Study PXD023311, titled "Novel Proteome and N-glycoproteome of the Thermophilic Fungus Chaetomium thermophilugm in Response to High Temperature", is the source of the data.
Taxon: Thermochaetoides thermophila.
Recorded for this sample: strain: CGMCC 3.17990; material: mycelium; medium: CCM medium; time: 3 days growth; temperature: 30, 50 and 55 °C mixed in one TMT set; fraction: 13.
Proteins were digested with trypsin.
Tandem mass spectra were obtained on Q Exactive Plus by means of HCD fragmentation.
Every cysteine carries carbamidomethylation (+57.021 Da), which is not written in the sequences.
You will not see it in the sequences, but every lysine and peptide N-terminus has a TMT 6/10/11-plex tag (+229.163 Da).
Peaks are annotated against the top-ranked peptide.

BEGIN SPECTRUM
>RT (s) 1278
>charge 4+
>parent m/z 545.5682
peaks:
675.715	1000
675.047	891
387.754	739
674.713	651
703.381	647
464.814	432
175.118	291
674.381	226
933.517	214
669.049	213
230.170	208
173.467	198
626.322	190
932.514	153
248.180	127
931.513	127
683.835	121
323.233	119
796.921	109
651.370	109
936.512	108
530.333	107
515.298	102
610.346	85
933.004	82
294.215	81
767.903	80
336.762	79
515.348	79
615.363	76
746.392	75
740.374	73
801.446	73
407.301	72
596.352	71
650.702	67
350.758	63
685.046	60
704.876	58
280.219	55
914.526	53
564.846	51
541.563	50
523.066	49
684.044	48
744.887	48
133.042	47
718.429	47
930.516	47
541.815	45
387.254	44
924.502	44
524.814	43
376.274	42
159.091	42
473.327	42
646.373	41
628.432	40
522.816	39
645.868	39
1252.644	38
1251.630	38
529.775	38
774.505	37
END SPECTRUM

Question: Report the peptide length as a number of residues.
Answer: Residue count: 12.

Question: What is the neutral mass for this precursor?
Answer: Using (m/z − 1.00728) × 4, the mass is 2178.244 Da.

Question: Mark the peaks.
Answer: 387.754 is y4^2 | 703.381 is b8^2 | 464.814 is b4^2 | 175.118 is y1 | 669.049 is b11^3 | 230.170 is intact tag | 626.322 is y8^2 | 683.835 is y9^2 | 323.233 is y3^2 | 796.921 is y11^2 | 530.333 is b5^2 | 610.346 is b6^2 | 294.215 is b1^2 | 767.903 is b9^2 | 515.348 is y2-NH3 | 740.374 is y10^2 | 407.301 is b3^2 | 350.758 is b2^2 | 133.042 is immonium C(cam) | 646.373 is b7^2 M+1 | 628.432 is y3-NH3 | 645.868 is b7^2 | 1252.644 is y8 M+1 | 1251.630 is y8 | 774.505 is y4

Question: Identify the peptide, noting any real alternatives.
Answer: KLLDMCADELKR
Estimated probability: 99%

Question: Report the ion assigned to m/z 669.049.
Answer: That peak, m/z 669.049, is b11^3: the first 11 residues (KLLDMCADELK), charge 3+.

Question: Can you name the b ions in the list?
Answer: b1, b2, b3, b4, b5, b6, b7, b8, b9 and b11.

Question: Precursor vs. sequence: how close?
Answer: The m/z calculates to 545.5691, so the error is -1.7 ppm.

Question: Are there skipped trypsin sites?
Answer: The chain stayed uncut after K1 and K11, which makes 2.